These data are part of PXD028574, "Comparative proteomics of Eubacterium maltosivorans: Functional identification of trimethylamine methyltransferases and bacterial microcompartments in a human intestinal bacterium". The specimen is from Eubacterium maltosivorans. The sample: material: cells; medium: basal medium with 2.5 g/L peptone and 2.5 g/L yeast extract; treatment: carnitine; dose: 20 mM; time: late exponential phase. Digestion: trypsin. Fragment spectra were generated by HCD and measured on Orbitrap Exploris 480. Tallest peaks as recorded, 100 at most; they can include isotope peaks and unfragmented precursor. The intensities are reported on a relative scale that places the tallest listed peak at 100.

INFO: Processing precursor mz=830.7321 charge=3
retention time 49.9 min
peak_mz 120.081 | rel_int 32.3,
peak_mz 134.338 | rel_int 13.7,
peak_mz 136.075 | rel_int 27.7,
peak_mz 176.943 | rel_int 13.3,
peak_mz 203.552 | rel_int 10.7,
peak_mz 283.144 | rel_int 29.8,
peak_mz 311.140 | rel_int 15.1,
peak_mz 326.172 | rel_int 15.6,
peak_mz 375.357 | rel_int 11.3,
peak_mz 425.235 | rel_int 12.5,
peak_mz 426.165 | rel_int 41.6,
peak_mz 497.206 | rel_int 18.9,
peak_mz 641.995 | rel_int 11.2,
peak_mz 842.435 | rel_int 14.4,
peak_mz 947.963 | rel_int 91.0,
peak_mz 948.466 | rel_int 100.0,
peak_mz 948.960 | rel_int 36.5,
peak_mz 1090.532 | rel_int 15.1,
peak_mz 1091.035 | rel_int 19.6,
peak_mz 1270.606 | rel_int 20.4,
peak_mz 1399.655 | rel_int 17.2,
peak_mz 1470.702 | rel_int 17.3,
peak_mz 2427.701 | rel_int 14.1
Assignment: FYDAVPDIVAEYMDKISAETGR (0.90)
Modifications: none
Precursor mass error: -1.6 ppm
Intensity explained: 83%
Protein's organism: Eubacterium maltosivorans
Measured neutral mass: 2489.174 Da
Order not shown by the fragments: F1-Y2, P6-V9, Y12-R22
Peak labels: 948.466 (y17++ isotope); 947.963 (y17++); 426.165 (b3+); 948.960 (y17++ 2nd isotope); 120.081 (imm(F)); 283.144 (a2+); 136.075 (imm(Y)); 1270.606 (y11+); 1091.035 (y20++ isotope); 497.206 (b4+); 1470.702 (y13+); 1399.655 (y12+); 326.172 (PDI internal); 311.140 (b2+); 1090.532 (y20++)